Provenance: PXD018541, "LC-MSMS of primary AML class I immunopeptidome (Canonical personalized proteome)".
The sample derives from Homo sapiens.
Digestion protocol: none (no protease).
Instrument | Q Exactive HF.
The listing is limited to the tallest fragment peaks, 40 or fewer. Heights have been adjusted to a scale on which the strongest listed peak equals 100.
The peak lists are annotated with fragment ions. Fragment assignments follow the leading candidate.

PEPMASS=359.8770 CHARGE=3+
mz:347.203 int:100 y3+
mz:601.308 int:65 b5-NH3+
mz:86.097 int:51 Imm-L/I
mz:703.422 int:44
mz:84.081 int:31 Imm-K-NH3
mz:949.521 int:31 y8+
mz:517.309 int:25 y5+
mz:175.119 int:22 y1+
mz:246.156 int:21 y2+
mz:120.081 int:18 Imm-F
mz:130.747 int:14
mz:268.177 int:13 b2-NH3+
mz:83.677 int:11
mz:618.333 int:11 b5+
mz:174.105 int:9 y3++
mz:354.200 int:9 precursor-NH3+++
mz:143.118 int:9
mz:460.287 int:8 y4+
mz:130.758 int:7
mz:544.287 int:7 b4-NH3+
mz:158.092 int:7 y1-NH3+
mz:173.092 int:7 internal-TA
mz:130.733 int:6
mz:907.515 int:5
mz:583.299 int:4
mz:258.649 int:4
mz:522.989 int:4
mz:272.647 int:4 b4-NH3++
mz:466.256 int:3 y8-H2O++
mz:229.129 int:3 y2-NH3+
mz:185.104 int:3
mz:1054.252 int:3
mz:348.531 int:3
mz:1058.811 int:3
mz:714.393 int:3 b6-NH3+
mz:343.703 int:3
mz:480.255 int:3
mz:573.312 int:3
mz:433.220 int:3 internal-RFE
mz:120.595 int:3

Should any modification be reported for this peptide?
No, nothing to report.

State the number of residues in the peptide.
It contains 9 residues.

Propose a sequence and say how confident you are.
#1 KRFEGLTAR | 0.99

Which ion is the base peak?
For m/z 347.203, the assignment is y3+: the last 3 residues (TAR), charge 1+.

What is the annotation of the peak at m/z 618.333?
Ion: b5+. m/z: 618.333. Corresponds to the first 5 residues (KRFEG), charge 1+.

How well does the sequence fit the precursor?
Error +0.1 ppm vs. calculated m/z 359.8770.